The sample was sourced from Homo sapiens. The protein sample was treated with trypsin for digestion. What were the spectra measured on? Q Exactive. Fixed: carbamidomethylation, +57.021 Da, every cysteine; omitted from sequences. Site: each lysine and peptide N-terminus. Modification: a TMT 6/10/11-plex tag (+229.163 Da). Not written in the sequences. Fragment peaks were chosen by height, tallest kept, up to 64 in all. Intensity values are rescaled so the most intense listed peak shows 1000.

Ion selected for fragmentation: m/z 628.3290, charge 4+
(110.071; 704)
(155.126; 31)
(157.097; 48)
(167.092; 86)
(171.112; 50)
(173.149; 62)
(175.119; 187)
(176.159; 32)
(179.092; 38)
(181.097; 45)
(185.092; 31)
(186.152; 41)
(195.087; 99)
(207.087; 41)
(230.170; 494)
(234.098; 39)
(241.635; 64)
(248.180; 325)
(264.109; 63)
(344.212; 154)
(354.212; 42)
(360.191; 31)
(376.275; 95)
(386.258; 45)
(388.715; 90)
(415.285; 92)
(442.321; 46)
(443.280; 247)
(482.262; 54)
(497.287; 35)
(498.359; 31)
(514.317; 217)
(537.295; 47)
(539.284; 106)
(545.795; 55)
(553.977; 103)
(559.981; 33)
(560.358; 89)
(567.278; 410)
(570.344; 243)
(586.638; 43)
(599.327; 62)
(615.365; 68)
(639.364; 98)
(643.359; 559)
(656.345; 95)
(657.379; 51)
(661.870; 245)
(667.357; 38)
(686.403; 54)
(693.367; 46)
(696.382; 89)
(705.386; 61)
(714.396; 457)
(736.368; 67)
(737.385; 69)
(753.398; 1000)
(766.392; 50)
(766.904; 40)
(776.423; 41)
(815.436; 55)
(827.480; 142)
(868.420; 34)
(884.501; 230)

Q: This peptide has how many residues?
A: Its length is 21 residues.

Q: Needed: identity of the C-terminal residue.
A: That is arginine (R).

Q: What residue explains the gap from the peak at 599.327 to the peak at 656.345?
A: Gap: 57.018 | Match: glycine (G) | Residue mass: 57.021

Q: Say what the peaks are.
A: immonium H at 110.07, internal GH-CO at 167.09, internal VA at 171.11, y1 at 175.12, internal GH at 195.09, intact tag at 230.17, b1 at 344.21, y3-NH3 at 354.21, a2 at 415.29, b2 at 443.28, b3-NH3 at 497.29, b3 at 514.32, b9-H3PO4 2+ at 545.80, internal PKD at 570.34, b12 3+ at 586.64, y7 at 599.33, a4 at 615.37, b4 at 643.36, y8 at 656.35, y12 2+ at 661.87, a5 at 686.40, b5-H2O at 696.38, b5 at 714.40, y9-NH3 at 736.37, y9 at 753.40, b6 at 827.48, y10 at 868.42, b7 at 884.50

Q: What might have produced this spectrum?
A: NVAEALGHS[+79.9663]PKDPGGGGGPVR (confident)

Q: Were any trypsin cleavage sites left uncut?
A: Missed sites: 1, after K11.